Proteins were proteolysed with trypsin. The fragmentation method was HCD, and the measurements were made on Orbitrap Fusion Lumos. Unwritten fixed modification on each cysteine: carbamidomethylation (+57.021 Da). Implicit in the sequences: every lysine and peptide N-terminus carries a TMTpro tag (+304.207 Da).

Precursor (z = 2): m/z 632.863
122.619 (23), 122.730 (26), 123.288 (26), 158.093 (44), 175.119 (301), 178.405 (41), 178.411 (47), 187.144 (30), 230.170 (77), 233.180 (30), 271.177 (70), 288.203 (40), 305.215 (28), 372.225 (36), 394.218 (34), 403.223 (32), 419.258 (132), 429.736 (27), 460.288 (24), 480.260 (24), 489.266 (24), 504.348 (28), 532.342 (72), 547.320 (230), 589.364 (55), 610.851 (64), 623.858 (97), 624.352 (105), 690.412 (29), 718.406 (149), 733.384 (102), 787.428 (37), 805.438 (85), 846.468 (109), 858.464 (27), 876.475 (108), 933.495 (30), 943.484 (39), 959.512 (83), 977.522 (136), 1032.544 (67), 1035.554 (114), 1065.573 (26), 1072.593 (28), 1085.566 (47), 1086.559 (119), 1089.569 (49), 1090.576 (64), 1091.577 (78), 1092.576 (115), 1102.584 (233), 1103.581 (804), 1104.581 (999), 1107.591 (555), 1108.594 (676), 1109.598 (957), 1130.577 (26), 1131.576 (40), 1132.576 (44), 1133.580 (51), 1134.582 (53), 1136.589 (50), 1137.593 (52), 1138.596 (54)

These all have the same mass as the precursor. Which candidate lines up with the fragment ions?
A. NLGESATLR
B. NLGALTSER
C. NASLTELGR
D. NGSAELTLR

Which one? A, NLGESATLR. b and y ion matches: 13 for A, 6 for B, 4 for C and 6 for D.

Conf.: high, 99%
Ions assigned: 175.119: y1, 288.203: y2, 460.288: y4, 547.320: y5, 733.384: y7, 846.468: y8, 419.258: b1, 532.342: b2, 589.364: b3, 718.406: b4, 805.438: b5, 876.475: b6, 977.522: b7, 158.093: y1-17, 271.177: y2-17, 372.225: y3-17, 787.428: b5-18, 858.464: b6-18, 959.512: b7-18, 1072.593: b8-18, 504.348: a2, 690.412: a4, 623.858: prec-18^2+, 624.352: prec-17^2+, 305.215: whole tag